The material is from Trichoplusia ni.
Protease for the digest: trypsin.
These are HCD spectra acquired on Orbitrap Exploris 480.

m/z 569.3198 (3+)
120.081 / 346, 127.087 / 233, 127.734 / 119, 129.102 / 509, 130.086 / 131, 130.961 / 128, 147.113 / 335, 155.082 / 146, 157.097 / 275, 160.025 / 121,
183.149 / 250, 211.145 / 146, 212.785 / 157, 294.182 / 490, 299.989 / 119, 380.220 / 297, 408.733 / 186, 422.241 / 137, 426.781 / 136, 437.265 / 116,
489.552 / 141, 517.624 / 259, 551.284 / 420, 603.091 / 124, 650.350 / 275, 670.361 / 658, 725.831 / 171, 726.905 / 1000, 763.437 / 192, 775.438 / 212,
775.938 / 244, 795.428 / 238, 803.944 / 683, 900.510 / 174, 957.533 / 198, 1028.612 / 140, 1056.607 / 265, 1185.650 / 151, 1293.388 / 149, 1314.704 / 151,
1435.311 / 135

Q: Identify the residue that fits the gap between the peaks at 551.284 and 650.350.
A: The match is valine (V): gap 99.066, residue mass 99.068.

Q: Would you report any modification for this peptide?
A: Affirmative: carbamidomethylation on C7.

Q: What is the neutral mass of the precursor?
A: 1704.938 Da. Working: subtract the proton mass 1.00728 from the m/z, then multiply by 3.

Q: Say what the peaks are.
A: imm(F) (120.081) | int GP-CO (127.087) | a(2) (129.102) | y(1)-NH3 (130.086) | y(1) (147.113) | int GP (155.082) | b(2) (157.097) | int PL-CO (183.149) | int PL (211.145) | y(2) (294.182) | y(3) (422.241) | y(4) (551.284) | y(5) (650.350) | y(10)^2 (670.361) | y(11)^2 (726.905) | y(6) (763.437) | y(12)^2 (775.438) | y(12)^2+i (775.938) | y(13)-NH3^2 (795.428) | y(13)^2 (803.944) | a(9) (1028.612) | b(9) (1056.607)

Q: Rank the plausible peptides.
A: VGPLFRC[Carbamidomethyl]LLVEQFK (confident)

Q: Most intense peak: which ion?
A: m/z: 726.905 | Ion: y(11)^2 | Description: the last 11 residues (LFRCLLVEQFK), charge 2+